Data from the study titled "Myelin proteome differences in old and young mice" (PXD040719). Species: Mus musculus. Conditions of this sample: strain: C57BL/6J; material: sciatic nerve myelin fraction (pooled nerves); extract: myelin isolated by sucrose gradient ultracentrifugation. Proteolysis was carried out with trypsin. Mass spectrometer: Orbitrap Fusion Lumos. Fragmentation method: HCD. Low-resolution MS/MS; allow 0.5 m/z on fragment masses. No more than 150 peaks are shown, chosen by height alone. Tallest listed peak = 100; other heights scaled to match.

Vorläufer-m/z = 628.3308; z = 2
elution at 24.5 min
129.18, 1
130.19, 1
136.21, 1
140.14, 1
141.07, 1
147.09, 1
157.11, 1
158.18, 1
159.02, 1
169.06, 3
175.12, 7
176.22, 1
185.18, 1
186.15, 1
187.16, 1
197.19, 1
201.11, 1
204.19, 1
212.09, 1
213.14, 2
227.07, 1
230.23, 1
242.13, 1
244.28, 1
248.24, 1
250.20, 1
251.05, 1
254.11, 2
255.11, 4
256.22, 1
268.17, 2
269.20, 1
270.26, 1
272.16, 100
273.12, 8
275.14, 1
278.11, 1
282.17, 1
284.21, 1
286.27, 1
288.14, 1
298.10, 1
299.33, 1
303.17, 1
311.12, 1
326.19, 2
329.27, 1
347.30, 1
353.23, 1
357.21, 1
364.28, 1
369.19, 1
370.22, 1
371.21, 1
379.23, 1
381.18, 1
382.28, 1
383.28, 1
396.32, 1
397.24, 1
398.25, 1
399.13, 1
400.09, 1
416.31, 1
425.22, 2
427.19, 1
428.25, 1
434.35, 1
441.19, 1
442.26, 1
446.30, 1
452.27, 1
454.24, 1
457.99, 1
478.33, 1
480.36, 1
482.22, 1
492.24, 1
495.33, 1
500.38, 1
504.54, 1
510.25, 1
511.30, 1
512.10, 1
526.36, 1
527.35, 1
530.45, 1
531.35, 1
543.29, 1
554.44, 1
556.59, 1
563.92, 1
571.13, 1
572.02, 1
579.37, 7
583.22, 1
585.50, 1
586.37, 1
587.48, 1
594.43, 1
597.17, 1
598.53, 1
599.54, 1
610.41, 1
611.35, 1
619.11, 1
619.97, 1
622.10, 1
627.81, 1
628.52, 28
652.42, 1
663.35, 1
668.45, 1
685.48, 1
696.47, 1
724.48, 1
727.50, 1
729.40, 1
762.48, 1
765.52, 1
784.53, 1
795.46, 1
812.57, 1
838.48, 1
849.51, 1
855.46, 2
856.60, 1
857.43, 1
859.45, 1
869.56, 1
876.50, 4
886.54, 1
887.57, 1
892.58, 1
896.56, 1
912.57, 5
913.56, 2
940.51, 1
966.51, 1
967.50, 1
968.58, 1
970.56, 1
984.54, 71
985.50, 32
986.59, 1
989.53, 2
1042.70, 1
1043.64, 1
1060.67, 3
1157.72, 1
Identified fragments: 175.12 (y1+), 272.16 (y2+), 984.54 (b8+), 254.11 (y2-H2O+), 255.11 (y2-NH3+), 985.50 (b8+ M+1)
Candidates: {"ERIQWVGDPR": 0.90}
Modified residues: none; Formula: C55H86N18O16; Error: +0.1 ppm; Share of listed intensity explained: 60%; Backbone bonds with an ion: 2 of 9; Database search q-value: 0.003; Taxon: Mus musculus; Precursor neutral mass: 1254.647 Da